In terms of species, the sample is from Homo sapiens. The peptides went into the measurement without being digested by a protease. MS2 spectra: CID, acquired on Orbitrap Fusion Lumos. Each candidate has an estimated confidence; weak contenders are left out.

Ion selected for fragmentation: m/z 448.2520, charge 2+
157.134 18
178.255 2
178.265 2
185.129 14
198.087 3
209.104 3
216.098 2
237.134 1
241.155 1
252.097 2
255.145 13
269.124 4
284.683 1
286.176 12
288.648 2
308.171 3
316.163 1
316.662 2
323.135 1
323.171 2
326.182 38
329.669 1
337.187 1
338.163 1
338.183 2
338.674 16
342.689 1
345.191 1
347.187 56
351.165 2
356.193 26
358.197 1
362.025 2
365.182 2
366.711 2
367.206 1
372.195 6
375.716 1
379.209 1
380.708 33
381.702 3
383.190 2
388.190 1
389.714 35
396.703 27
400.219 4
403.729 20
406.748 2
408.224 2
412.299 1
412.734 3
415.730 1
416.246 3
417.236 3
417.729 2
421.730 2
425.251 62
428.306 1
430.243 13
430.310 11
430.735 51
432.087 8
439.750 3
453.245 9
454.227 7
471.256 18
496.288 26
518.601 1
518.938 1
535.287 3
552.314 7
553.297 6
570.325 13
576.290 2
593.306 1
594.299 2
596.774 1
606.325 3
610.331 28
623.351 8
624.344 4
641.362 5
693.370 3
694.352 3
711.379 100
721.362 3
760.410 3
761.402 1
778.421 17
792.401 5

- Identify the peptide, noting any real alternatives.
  {"ALTNAVAHV": 0.99}

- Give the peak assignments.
  * 711.379 = y(7)
* 425.251 = y(4)
* 347.187 = y(7)-H2O(2+)
* 326.182 = y(3)
* 389.714 = b(8)(2+)
* 380.708 = b(8)-H2O(2+)
* 610.331 = y(6)
* 356.193 = y(7)(2+)
* 496.288 = y(5)
* 403.729 = y(8)-H2O(2+)
* 157.134 = a(2)
* 471.256 = b(5)
* 778.421 = b(8)
* 185.129 = b(2)
* 570.325 = b(6)
* 255.145 = y(2)
* 286.176 = b(3)
* 453.245 = b(5)-H2O
* 623.351 = b(7)-H2O
* 552.314 = b(6)-H2O
* 454.227 = b(5)-NH3
* 553.297 = b(6)-NH3
* 641.362 = b(7)
* 400.219 = b(4)
* 198.087 = internal-TN-H2O
* 694.352 = y(7)-NH3
* 209.104 = internal-AH
* 412.734 = y(8)(2+)
* 308.171 = y(3)-H2O
* 760.410 = b(8)-H2O
* 693.370 = y(7)-H2O
* 383.190 = b(4)-NH3
* 216.098 = internal-TN
* 237.134 = y(2)-H2O
* 379.209 = internal-AVAH
* 593.306 = y(6)-NH3